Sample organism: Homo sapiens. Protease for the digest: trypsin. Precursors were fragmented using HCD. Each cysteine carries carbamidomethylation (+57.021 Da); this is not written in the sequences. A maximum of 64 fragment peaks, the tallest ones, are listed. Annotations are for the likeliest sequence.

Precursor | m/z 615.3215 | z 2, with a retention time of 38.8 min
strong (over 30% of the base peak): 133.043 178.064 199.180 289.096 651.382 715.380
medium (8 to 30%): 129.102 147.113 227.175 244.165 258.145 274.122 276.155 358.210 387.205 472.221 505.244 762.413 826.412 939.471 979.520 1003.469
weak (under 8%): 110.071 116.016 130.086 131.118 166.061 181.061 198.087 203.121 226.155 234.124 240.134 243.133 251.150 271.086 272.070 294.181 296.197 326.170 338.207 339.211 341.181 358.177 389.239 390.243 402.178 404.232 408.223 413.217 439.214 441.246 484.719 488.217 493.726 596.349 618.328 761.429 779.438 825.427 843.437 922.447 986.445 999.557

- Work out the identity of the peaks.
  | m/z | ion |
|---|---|
| 147.113 | y1 |
| 244.165 | y2 |
| 358.210 | y3 |
| 505.244 | y4 |
| 618.328 | y5 |
| 715.380 | y6 |
| 843.437 | y7 |
| 1003.469 | y8 |
| 227.175 | b2 |
| 387.205 | b3 |
| 129.102 | y1-H2O |
| 130.086 | y1-NH3 |
| 226.155 | y2-H2O |
| 341.181 | y3-NH3 |
| 441.246 | y4-CH4SO |
| 488.217 | y4-NH3 |
| 651.382 | y6-CH4SO |
| 779.438 | y7-CH4SO |
| 826.412 | y7-NH3 |
| 939.471 | y8-CH4SO |
| 986.445 | y8-NH3 |
| 493.726 | y8-NH3^2 |
| 199.180 | a2 |
| 274.122 | int. LC |
| 289.096 | int. CQ |
| 358.177 | int. PLM[Oxidation] |
| 402.178 | int. LCQ |
| 472.221 | int. PLM[Oxidation]N |
| 133.043 | imm C(cam) |

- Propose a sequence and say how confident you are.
  LLCQPLM[Oxidation]NPK
Confidence in the match: secure

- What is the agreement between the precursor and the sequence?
  Theoretical m/z = 615.3227, thus error = -1.9 ppm.

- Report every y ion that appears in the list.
  y1, y2, y3, y4, y5, y6, y7 and y8.

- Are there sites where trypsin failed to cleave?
  Zero.